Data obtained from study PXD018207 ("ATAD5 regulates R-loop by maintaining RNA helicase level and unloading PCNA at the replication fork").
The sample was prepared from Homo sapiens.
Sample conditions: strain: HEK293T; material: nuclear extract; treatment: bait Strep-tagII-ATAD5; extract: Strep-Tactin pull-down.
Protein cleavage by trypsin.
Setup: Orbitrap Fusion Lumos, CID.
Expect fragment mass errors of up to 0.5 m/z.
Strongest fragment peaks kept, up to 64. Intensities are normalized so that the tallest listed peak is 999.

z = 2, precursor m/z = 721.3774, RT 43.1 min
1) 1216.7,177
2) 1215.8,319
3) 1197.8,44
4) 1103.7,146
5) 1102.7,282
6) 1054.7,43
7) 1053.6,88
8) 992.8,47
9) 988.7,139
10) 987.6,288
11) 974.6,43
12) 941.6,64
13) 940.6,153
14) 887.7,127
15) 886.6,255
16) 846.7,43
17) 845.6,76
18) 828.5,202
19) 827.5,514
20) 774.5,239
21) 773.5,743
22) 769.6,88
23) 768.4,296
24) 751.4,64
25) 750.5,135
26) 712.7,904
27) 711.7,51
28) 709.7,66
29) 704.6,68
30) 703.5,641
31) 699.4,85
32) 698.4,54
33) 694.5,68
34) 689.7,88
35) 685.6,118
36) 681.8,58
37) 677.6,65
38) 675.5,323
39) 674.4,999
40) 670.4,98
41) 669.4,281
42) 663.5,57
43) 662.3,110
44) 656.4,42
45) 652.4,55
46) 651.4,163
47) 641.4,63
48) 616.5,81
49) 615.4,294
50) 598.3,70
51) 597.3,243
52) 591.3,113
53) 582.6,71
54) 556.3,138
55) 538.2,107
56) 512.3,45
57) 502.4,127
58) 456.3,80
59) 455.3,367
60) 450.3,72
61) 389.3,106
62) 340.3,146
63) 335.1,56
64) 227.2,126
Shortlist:
#1 FIQLLTEFQM[Oxidation]R (99%)
Mods: oxidation on M10
Theoretical neutral mass: 1440.7435 Da
Bonds covered: 6 of 10
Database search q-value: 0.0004
From protein: ATPase family AAA domain-containing protein 5 (ATAD5, Q96QE3)
Taxon: Homo sapiens
Neutral mass: 1440.740 Da
Assignments:
- 450.3: y3
- 597.3: y4
- 827.5: y6
- 940.6: y7
- 1053.6: y8
- 591.3: y9 2+
- 389.3: b3
- 502.4: b4
- 615.4: b5
- 845.6: b7
- 992.8: b8
- 698.4: b6-H2O
- 699.4: b6-NH3
- 974.6: b8-H2O
- 1102.7: b9-H2O
- 712.7: precursor-H2O 2+
- 616.5: b5 isotope
- 846.7: b7 isotope
- 941.6: y7 isotope
- 1054.7: y8 isotope
- 1103.7: b9-H2O isotope